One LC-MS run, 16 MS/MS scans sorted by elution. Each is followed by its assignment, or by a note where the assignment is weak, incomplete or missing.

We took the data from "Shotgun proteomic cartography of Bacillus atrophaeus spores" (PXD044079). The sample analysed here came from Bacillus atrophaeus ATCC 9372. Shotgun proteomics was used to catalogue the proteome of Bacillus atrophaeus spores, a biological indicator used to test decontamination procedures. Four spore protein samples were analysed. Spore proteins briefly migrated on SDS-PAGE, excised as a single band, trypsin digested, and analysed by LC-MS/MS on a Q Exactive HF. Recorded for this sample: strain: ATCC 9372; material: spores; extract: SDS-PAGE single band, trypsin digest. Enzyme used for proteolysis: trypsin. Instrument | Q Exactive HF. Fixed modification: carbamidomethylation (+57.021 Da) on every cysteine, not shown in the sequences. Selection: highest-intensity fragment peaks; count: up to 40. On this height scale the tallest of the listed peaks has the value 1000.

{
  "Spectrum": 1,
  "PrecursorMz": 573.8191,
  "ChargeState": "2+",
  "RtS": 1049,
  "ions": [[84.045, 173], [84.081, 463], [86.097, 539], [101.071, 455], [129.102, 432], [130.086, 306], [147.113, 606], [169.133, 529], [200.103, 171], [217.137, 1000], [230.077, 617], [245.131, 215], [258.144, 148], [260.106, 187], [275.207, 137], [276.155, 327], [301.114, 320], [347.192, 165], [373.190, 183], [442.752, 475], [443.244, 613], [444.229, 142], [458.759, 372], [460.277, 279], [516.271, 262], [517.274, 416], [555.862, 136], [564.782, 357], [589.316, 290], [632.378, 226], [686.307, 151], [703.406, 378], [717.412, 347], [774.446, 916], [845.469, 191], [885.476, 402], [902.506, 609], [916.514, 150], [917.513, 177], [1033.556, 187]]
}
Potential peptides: {"IMQAASGNVKK": 0.99}
Error: +0.8 ppm
Bonds covered: 7 of 10
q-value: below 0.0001
Protein: Betaine-aldehyde dehydrogenase (BATR1942_13345, A0ABM5M0A5)
Species: Bacillus atrophaeus
Fragment assignments: 84.045 -> immonium Q-NH3 | 84.081 -> immonium K-NH3 | 86.097 -> immonium L/I | 101.071 -> immonium Q | 129.102 -> y1-H2O | 130.086 -> y1-NH3 | 147.113 -> y1 | 200.103 -> int(QA) | 217.137 -> a2 | 245.131 -> b2 | 260.106 -> int(MQ) | 275.207 -> y2 | 373.190 -> b3 | 442.752 -> y9-H2O++ | 443.244 -> y9-NH3++ | 444.229 -> b4 | 517.274 -> y10++ | 632.378 -> y6 | 703.406 -> y7 | 774.446 -> y8 | 885.476 -> y9-NH3 | 902.506 -> y9 | 1033.556 -> y10
Likely interfering peptide: NDAQKELAEK/2 at m/z 573.29, with 230.077 -> b2 | 276.155 -> y2 | 301.114 -> b3 | 347.192 -> y3 | 460.277 -> y4 | 589.316 -> y5 | 686.307 -> b6 | 717.412 -> y6 | 845.469 -> y7 | 916.514 -> y8

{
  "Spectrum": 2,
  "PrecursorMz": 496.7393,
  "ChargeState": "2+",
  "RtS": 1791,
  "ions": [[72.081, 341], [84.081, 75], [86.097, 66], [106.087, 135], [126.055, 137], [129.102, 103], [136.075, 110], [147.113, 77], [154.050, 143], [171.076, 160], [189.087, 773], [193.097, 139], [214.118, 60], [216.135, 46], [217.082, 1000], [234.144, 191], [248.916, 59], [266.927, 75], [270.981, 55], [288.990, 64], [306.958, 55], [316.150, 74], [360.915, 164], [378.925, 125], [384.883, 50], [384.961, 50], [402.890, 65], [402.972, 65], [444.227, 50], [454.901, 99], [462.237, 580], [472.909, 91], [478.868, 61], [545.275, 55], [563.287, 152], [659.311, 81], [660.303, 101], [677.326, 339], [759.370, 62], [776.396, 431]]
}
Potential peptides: {"SEVNTPMSK": 0.99}
Error: -0.4 ppm
Bonds covered: 6 of 8
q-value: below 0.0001
Protein: Valine--tRNA ligase (valS, A0ABN3ZE92)
Species: Bacillus atrophaeus
Fragment assignments: 72.081 -> immonium V | 84.081 -> immonium K-NH3 | 129.102 -> y1-H2O | 147.113 -> y1 | 189.087 -> a2 | 214.118 -> int(VN) | 216.135 -> y2-H2O | 217.082 -> b2 | 234.144 -> y2 | 316.150 -> b3 | 444.227 -> y4-H2O | 462.237 -> y4 | 545.275 -> y5-H2O | 563.287 -> y5 | 659.311 -> y6-H2O | 660.303 -> y6-NH3 | 677.326 -> y6 | 759.370 -> y7-NH3 | 776.396 -> y7

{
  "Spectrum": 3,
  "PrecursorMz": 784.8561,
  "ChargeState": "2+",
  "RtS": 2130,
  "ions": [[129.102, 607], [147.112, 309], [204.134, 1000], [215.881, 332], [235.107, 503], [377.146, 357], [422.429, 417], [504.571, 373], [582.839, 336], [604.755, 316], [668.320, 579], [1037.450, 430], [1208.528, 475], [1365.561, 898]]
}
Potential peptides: {"SFMQEREEAGAEGK": 0.90}
Error: +2.5 ppm
Bonds covered: 4 of 13
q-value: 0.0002
Protein: Sulfite reductase (Flavoprotein alpha-subunit) (BATR1942_14675, A0ABM5M1E1)
Species: Bacillus atrophaeus
Fragment assignments: 129.102 -> y1-H2O | 147.112 -> y1 | 204.134 -> y2 | 235.107 -> b2 | 1037.450 -> b8 | 1365.561 -> b12

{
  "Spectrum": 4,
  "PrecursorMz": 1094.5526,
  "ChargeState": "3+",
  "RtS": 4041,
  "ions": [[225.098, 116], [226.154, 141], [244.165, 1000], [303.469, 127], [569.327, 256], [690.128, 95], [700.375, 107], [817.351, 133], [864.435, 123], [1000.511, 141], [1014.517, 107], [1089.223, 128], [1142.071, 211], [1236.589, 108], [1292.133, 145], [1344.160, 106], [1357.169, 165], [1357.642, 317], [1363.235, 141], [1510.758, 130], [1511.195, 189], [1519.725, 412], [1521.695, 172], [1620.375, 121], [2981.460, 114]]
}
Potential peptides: {"HSKPTQANPQGGISNQEASIHVSNVMPLDPK": 0.60}
Fragment assignments: 225.098 -> b2 | 226.154 -> y2-H2O | 244.165 -> y2 | 569.327 -> y5 | 700.375 -> y6 | 864.435 -> b8 | 1000.511 -> y9 | 1014.517 -> b20-H2O++ | 1357.169 -> b26++ | 1357.642 -> y26-NH3++ | 1510.758 -> b29-H2O++ | 1519.725 -> b29++

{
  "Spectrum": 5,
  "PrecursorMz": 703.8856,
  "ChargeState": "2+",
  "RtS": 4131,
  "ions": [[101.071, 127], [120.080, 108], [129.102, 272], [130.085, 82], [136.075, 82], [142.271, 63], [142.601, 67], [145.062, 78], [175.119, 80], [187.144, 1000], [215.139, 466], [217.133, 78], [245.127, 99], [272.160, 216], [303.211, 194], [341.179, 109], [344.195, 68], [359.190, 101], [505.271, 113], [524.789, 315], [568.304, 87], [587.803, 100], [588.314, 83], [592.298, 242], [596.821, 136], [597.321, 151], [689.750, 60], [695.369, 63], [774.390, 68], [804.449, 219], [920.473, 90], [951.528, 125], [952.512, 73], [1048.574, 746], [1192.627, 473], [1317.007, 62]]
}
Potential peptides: {"TLGSPFVLSSDRK": 0.99}
Error: +0.1 ppm
Bonds covered: 8 of 12
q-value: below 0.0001
Protein: NAD kinase (ppnK, A0ABM5M019)
Species: Bacillus atrophaeus
Fragment assignments: 120.080 -> immonium F | 129.102 -> y1-H2O | 130.085 -> y1-NH3 | 145.062 -> int(GS) | 187.144 -> a2 | 215.139 -> b2 | 217.133 -> int(PF-CO) | 245.127 -> int(PF) | 272.160 -> b3 | 303.211 -> y2 | 341.179 -> b4-H2O | 344.195 -> y6-H2O++ | 359.190 -> b4 | 505.271 -> y4 | 524.789 -> y9++ | 568.304 -> y10++ | 588.314 -> y11-NH3++ | 592.298 -> y5 | 596.821 -> y11++ | 597.321 -> y11++ M+1 | 695.369 -> precursor-NH3++ | 804.449 -> y7 | 951.528 -> y8 | 1048.574 -> y9 | 1192.627 -> y11

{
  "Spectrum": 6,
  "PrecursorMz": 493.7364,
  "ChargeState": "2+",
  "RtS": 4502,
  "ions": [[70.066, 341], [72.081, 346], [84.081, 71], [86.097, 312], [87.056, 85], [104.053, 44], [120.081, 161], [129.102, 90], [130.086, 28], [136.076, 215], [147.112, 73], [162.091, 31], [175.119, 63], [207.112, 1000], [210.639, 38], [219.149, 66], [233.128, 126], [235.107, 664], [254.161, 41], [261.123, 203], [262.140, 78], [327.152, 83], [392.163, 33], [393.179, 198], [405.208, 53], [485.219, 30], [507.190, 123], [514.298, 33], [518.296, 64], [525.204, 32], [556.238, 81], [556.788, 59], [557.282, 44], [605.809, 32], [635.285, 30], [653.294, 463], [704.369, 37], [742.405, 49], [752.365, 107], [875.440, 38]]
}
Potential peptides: {"SFVPYMDK": 0.99}
Error: +0.3 ppm
Bonds covered: 6 of 7
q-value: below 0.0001
Protein: ATP synthase gamma chain (atpG, A0ABN3ZGM3)
Species: Bacillus atrophaeus
Fragment assignments: 70.066 -> immonium P | 72.081 -> immonium V | 84.081 -> immonium K-NH3 | 104.053 -> immonium M | 120.081 -> immonium F | 129.102 -> y1-H2O | 130.086 -> y1-NH3 | 136.076 -> immonium Y | 147.112 -> y1 | 207.112 -> a2 | 233.128 -> int(PY-CO) | 235.107 -> b2 | 261.123 -> int(PY) | 262.140 -> y2 | 327.152 -> y5++ | 392.163 -> int(PYM) | 393.179 -> y3 | 485.219 -> precursor-NH3++ | 507.190 -> int(PYMD) | 556.238 -> y4 | 635.285 -> y5-H2O | 653.294 -> y5 | 752.365 -> y6

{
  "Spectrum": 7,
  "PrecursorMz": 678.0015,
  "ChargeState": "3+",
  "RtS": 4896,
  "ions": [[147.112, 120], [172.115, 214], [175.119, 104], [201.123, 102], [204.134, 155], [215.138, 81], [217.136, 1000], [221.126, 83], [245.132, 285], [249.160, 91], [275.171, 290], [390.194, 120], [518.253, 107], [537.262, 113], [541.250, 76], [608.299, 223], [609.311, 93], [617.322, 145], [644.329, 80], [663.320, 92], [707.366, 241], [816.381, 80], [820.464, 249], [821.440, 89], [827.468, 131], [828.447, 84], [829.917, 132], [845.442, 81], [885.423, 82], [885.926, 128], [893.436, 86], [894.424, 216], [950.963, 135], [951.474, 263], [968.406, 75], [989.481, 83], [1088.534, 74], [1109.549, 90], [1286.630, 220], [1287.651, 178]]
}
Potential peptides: {"MLEDEKPTHMLVAFDAGK": 0.99}
Error: +1.1 ppm
Bonds covered: 14 of 17
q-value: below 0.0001
Protein: DNA polymerase I (polA, A0ABN3ZCW4)
Species: Bacillus atrophaeus
Fragment assignments: 147.112 -> y1 | 204.134 -> y2 | 217.136 -> a2 | 245.132 -> b2 | 275.171 -> y3 | 390.194 -> y4 | 537.262 -> y5 | 541.250 -> b9++ | 608.299 -> y6 | 663.320 -> b11++ | 707.366 -> y7 | 820.464 -> y8 | 829.917 -> y15++ | 885.423 -> y16-H2O++ | 885.926 -> y16-NH3++ | 894.424 -> y16++ | 950.963 -> y17++ | 951.474 -> y9 | 1088.534 -> y10 | 1286.630 -> y12

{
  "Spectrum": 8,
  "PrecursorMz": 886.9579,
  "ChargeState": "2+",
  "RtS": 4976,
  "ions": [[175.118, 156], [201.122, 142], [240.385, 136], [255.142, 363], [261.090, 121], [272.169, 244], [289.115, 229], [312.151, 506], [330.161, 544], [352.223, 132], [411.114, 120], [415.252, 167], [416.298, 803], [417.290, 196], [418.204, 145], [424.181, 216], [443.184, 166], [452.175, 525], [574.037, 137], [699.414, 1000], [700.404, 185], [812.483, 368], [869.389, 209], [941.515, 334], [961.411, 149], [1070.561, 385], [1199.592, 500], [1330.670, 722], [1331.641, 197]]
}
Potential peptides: {"ISEIMEEELPADIRK": 0.90}
Error: -0.8 ppm
Bonds covered: 7 of 14
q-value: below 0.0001
Protein: Glycerol-3-phosphate dehydrogenase [NAD(P)+] (gpsA, A0ABM5LY45)
Species: Bacillus atrophaeus
Fragment assignments: 201.122 -> b2 | 261.090 -> int(ME) | 312.151 -> b3-H2O | 330.161 -> b3 | 416.298 -> y3 | 699.414 -> y6 | 812.483 -> y7 | 961.411 -> b8 | 1070.561 -> y9 | 1330.670 -> y11

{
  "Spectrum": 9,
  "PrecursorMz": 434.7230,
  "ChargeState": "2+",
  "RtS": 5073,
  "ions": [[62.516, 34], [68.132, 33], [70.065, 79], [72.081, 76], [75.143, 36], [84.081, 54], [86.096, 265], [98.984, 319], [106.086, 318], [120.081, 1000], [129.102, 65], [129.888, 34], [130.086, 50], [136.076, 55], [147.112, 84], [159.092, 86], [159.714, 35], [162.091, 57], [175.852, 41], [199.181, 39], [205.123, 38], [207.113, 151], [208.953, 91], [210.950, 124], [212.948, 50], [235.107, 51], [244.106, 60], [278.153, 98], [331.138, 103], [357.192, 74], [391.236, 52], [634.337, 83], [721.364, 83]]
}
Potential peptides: {"FSGWLMK": 0.99}
Error: +0.2 ppm
Bonds covered: 5 of 6
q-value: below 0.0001
Protein: tRNA uridine(34) hydroxylase (trhO, A0ABN3ZL41)
Species: Bacillus atrophaeus
Fragment assignments: 84.081 -> immonium K-NH3 | 86.096 -> immonium L/I | 120.081 -> immonium F | 129.102 -> y1-H2O | 130.086 -> y1-NH3 | 147.112 -> y1 | 159.092 -> immonium W | 207.113 -> a2 | 235.107 -> b2 | 244.106 -> int(GW) | 278.153 -> y2 | 331.138 -> int(SGW) | 357.192 -> int(GWL) | 391.236 -> y3 | 634.337 -> y5 | 721.364 -> y6

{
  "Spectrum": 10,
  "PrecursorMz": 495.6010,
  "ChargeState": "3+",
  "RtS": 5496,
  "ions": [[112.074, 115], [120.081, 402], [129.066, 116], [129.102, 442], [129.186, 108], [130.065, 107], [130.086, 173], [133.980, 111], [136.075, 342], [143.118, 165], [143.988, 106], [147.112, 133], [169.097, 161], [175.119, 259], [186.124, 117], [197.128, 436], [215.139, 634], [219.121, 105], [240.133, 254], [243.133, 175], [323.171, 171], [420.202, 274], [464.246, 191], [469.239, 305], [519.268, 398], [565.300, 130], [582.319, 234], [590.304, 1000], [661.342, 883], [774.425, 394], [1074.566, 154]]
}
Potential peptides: {"ELPAATQLAAVNMR": 0.99}
Error: -0.4 ppm
Bonds covered: 8 of 13
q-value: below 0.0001
Protein: OxdC1 (BATR1942_09125, A0ABM5LXZ9)
Species: Bacillus atrophaeus
Fragment assignments: 169.097 -> int(PA) | 175.119 -> y1 | 215.139 -> a2 | 240.133 -> int(PAA) | 243.133 -> b2 | 420.202 -> y3 | 464.246 -> b5-H2O | 469.239 -> int(PAATQ) | 519.268 -> y4 | 565.300 -> b6-H2O | 582.319 -> int(PAATQL) | 590.304 -> y5 | 661.342 -> y6 | 774.425 -> y7 | 1074.566 -> y10

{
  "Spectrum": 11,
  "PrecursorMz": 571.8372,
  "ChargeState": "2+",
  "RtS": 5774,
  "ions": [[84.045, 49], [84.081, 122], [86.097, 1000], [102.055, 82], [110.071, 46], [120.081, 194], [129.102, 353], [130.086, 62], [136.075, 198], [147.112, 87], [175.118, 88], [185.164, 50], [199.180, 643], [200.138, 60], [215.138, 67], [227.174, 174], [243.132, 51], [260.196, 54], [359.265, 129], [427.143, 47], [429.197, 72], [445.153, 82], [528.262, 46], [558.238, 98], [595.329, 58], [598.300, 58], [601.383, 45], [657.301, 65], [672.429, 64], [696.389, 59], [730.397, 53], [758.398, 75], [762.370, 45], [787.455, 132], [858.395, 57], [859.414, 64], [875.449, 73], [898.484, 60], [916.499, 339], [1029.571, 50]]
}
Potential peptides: {"LLEDAEIVLK": 0.99}
Error: +0.4 ppm
Bonds covered: 8 of 9
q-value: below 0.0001
Protein: HTH cro/C1-type domain-containing protein (BATR1942_09640, A0ABM5LYC3)
Species: Bacillus atrophaeus
Fragment assignments: 84.045 -> immonium E-H2O | 84.081 -> immonium K-NH3 | 86.097 -> immonium L/I | 102.055 -> immonium E | 129.102 -> y1-H2O | 130.086 -> y1-NH3 | 147.112 -> y1 | 199.180 -> a2 | 215.138 -> int(LE-CO) | 227.174 -> b2 | 243.132 -> int(LE) | 260.196 -> y2 | 359.265 -> y3 | 429.197 -> int(LEDA) | 445.153 -> int(EDAE) | 601.383 -> y5 | 672.429 -> y6 | 787.455 -> y7 | 898.484 -> y8-H2O | 916.499 -> y8 | 1029.571 -> y9

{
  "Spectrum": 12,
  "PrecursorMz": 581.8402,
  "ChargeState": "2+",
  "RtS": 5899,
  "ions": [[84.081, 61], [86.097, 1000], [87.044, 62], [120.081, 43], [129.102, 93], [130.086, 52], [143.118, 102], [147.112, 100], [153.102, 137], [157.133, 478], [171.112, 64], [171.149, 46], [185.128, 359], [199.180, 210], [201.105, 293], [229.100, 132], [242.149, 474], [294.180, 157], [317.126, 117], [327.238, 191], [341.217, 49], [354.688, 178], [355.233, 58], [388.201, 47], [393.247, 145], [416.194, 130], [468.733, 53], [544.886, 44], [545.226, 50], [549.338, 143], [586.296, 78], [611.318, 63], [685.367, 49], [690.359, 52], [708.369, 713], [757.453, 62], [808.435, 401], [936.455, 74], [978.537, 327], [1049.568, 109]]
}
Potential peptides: {"LAGLVCGVVFK": 0.90}
Error: +6.7 ppm
Bonds covered: 8 of 10
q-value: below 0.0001
Protein: Beta-lactamase (BATR1942_00315, A0ABM5LT42)
Species: Bacillus atrophaeus
Fragment assignments: 84.081 -> immonium K-NH3 | 86.097 -> immonium L/I | 120.081 -> immonium F | 129.102 -> y1-H2O | 130.086 -> y1-NH3 | 143.118 -> int(GL-CO) | 147.112 -> y1 | 157.133 -> a2 | 171.112 -> int(GL) | 185.128 -> b2 | 242.149 -> b3 | 294.180 -> y2 | 317.126 -> int(VCG) | 327.238 -> a4 | 341.217 -> int(AGLV) | 355.233 -> b4 | 393.247 -> y3 | 416.194 -> int(VCGV) | 549.338 -> y5 | 808.435 -> y7 | 978.537 -> y9 | 1049.568 -> y10

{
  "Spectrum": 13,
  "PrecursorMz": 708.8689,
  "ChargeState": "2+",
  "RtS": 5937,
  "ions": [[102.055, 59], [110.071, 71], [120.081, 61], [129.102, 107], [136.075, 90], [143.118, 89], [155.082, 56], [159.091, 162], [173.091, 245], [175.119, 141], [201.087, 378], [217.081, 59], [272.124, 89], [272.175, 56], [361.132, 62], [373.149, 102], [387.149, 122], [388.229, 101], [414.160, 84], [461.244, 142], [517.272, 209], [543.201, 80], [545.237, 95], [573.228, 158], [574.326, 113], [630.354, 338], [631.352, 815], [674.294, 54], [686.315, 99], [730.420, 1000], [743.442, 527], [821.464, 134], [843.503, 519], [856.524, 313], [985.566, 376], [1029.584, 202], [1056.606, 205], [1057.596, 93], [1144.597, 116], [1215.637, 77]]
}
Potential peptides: {"GSDTAEILLENVR": 0.99}
Error: -1.7 ppm
Bonds covered: 8 of 12
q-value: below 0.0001
Protein: Acyl-CoA dehydrogenase, short-chain specific (BATR1942_07185, A0ABM5LX68)
Species: Bacillus atrophaeus
Fragment assignments: 102.055 -> immonium E | 175.119 -> y1 | 361.132 -> b4 | 388.229 -> y3 | 414.160 -> b5-H2O | 517.272 -> y4 | 543.201 -> b6-H2O | 630.354 -> y5 | 674.294 -> b7 | 743.442 -> y6 | 856.524 -> y7 | 985.566 -> y8 | 1056.606 -> y9
Likely interfering peptide: AEADWIVGINATR/2 at m/z 708.37, with 201.087 -> b2 | 272.124 -> b3 | 387.149 -> b4 | 461.244 -> y4 | 573.228 -> b5 | 574.326 -> y5 | 631.352 -> y6 | 686.315 -> b6 | 730.420 -> y7 | 843.503 -> y8 | 1029.584 -> y9 | 1215.637 -> y11

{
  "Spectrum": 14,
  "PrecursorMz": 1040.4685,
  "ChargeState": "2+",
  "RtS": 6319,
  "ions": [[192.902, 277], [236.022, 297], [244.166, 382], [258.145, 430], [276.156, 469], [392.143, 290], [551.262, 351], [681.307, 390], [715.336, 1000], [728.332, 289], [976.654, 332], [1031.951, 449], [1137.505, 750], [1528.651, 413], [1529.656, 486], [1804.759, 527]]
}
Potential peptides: {"RLSENDQFFFDEFEEK": 0.90}
Error: +0.1 ppm
Bonds covered: 4 of 15
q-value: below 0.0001
Protein: Ribonuclease (BATR1942_07150, A0ABM5LWV3)
Species: Bacillus atrophaeus
Fragment assignments: 258.145 -> y2-H2O | 276.156 -> y2 | 392.143 -> int(FDE) | 681.307 -> y5 | 715.336 -> b6 | 1031.951 -> precursor-NH3++ | 1528.651 -> b12 | 1529.656 -> b12 M+1 | 1804.759 -> b14

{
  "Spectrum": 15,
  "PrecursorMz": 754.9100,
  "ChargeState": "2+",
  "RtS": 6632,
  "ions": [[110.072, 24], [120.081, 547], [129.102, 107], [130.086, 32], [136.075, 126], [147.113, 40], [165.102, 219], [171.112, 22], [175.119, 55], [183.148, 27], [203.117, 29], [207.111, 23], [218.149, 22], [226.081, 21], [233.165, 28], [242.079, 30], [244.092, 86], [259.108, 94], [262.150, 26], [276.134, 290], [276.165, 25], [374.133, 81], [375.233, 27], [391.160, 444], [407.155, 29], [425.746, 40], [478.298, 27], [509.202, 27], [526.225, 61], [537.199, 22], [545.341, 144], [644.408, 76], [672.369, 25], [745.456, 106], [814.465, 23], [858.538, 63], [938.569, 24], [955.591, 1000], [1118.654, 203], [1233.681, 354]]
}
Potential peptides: {"FQDYPLTVGLLSR": 0.99}
Error: +1.3 ppm
Bonds covered: 10 of 12
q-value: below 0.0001
Protein: Transcription-repair-coupling factor (mfd, A0ABN3ZH94)
Species: Bacillus atrophaeus
Fragment assignments: 120.081 -> immonium F | 136.075 -> immonium Y | 171.112 -> int(GL) | 175.119 -> y1 | 244.092 -> int(QD) | 259.108 -> b2-NH3 | 262.150 -> y2 | 276.134 -> b2 | 374.133 -> b3-NH3 | 375.233 -> y3 | 391.160 -> b3 | 407.155 -> int(QDY) | 478.298 -> y9++ | 537.199 -> b4-NH3 | 545.341 -> y5 | 644.408 -> y6 | 672.369 -> y12-H2O++ | 745.456 -> y7 | 858.538 -> y8 | 938.569 -> y9-NH3 | 955.591 -> y9 | 1118.654 -> y10 | 1233.681 -> y11

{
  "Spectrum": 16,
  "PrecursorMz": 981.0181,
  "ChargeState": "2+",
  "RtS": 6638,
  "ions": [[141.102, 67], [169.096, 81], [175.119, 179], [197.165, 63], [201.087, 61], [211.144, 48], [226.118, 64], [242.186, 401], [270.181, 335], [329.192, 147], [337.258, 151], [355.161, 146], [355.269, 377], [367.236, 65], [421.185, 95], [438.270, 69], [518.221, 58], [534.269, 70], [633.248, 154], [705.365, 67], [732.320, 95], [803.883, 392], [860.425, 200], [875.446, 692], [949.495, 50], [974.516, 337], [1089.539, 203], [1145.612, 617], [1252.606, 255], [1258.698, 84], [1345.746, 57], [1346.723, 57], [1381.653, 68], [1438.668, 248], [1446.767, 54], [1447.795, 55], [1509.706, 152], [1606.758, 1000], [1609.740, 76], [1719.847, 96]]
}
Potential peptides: {"LKLPAGEYDVPLMIMDR": 0.99}
Error: +2.8 ppm
Bonds covered: 12 of 16
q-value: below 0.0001
Protein: Spore copper-dependent laccase (Outer coat) (BATR1942_00660, A0ABN3Z8T9)
Species: Bacillus atrophaeus
Fragment assignments: 141.102 -> int(PA-CO) | 169.096 -> int(PA) | 175.119 -> y1 | 211.144 -> int(LP) | 226.118 -> int(PAG) | 242.186 -> b2 | 337.258 -> b3-H2O | 355.161 -> int(PAGE) | 355.269 -> b3 | 421.185 -> y3 | 518.221 -> int(PAGEY) | 534.269 -> y4 | 633.248 -> int(PAGEYD) | 803.883 -> y14++ | 860.425 -> y15++ | 875.446 -> y7 | 974.516 -> y8 | 1089.539 -> y9 | 1252.606 -> y10 | 1381.653 -> y11 | 1438.668 -> y12 | 1509.706 -> y13 | 1606.758 -> y14 | 1719.847 -> y15